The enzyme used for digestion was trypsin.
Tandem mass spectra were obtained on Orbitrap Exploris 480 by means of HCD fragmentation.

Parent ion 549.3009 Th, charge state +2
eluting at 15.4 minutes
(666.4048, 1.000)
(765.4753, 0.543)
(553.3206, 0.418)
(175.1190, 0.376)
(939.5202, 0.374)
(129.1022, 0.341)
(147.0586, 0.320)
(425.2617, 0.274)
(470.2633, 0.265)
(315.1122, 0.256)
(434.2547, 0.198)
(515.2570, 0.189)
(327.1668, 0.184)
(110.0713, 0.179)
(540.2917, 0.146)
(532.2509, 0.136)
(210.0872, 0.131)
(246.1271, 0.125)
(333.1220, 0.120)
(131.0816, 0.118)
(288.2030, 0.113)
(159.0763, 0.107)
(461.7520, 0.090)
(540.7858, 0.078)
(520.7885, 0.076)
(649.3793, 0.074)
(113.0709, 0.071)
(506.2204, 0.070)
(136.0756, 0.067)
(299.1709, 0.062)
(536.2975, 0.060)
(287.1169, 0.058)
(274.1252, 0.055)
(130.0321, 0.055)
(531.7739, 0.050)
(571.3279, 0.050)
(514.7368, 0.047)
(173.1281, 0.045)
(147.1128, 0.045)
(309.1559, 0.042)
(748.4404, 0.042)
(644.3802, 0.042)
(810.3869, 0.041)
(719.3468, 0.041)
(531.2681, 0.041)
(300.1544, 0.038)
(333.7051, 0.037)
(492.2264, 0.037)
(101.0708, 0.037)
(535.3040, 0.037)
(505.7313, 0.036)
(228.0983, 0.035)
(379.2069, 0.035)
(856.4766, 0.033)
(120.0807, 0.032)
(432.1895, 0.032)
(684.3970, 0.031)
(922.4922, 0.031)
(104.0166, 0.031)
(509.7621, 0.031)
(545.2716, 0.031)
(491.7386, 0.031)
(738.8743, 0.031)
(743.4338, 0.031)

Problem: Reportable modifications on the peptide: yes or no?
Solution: Yes. Modification(s): propionamide on C3.

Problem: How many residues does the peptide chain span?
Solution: Residues: 9.

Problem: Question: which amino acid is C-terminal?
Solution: That is arginine (R).

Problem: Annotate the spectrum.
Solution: {"175.12": "y1 +R", "288.20": "y2 +I", "425.26": "y3 +H", "553.32": "y4 +Q", "666.40": "y5 +L", "333.71": "y5²⁺", "765.48": "y6 +V", "939.52": "y7 +C(pam)", "470.26": "y7²⁺", "520.79": "y8²⁺ +T", "159.08": "b2 +GT", "333.12": "b3 +C(pam)", "432.19": "b4 +V", "545.27": "b5 +L", "810.39": "b7 +QH", "536.30": "y4-NH3", "649.38": "y5-NH3", "748.44": "y6-NH3", "922.49": "y7-NH3", "461.75": "y7-NH3²⁺", "315.11": "b3-H2O", "131.08": "a2", "540.29": "parent-H2O²⁺", "540.79": "parent-NH3²⁺", "379.21": "int(LQH)", "101.07": "Q immonium", "110.07": "H immonium"}

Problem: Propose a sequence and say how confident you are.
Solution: GTC(pam)VLQHIR
Certainty: highly likely
Next best: none in contention

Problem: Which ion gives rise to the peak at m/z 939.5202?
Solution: The m/z 939.5202 peak is y7, meaning the last 7 residues (CVLQHIR), charge 1+.